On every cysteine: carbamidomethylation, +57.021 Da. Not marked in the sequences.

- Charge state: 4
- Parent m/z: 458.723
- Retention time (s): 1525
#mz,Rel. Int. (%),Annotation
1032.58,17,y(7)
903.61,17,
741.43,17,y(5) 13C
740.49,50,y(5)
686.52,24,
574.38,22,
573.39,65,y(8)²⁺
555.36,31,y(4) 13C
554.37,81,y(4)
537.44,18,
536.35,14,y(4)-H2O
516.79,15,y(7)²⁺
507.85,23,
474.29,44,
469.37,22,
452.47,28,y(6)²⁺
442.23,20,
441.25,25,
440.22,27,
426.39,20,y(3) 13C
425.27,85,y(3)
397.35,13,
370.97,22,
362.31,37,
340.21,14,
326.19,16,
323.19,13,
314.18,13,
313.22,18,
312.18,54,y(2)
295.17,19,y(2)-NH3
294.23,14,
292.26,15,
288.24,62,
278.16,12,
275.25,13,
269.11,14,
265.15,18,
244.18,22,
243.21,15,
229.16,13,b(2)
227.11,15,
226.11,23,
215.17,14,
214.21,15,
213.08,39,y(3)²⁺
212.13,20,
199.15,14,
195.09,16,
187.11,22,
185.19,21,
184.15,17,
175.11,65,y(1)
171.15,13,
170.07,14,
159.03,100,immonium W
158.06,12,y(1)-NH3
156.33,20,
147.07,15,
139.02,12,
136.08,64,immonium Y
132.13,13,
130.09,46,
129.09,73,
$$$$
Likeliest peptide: NNQSDKIEYWEIHR
P(correct): 99%
Modifications: none | Elemental formula: C80H118N24O26 | Monoisotopic mass: 1830.8649 Da | Intensity explained: 45% | Cleavages seen: 9 of 13 | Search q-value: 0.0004 | Protein: ATP synthase subunit beta (atpD, P57124) | Position in protein: 104-117 | Precursor neutral mass: 1830.863 Da

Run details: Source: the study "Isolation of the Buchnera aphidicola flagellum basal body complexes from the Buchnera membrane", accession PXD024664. The sample is from Buchnera aphidicola str. APS (Acyrthosiphon pisum). Recorded for this sample: strain: APS (symbiont of Acyrthosiphon pisum); material: Buchnera cells isolated from pea aphids; host: Acyrthosiphon pisum line LSR1, 4th instar. The digestion used trypsin. Instrument for these spectra: Orbitrap Fusion. MS2 resolution: low (0.5 m/z tolerance).